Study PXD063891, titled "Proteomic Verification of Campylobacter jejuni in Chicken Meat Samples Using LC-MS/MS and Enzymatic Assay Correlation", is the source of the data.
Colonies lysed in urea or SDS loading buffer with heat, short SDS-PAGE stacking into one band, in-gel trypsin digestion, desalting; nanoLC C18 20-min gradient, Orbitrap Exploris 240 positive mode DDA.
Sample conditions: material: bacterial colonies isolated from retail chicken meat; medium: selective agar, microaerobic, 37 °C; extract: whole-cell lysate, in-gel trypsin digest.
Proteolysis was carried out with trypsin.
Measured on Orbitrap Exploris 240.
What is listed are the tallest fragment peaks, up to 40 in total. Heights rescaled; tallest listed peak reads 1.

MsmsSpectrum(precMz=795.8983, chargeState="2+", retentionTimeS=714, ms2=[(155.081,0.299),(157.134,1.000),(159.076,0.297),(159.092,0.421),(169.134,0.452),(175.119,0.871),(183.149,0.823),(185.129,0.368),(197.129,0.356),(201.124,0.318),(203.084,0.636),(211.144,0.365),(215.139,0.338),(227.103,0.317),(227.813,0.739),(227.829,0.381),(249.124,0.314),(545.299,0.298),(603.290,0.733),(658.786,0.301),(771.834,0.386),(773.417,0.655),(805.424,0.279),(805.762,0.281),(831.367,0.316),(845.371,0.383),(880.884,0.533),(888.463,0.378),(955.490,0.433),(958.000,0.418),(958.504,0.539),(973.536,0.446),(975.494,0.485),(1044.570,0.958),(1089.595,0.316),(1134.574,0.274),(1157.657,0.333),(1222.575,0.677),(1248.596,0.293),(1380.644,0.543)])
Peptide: PIASPEVYAEMIDR, 60%
Neutral mass: 1589.782 Da
Ions assigned:
m/z 175.119: y1
m/z 183.149: a2
m/z 211.144: b2
m/z 603.290: y10-NH3 2+
m/z 1222.575: y10
m/z 1380.644: y12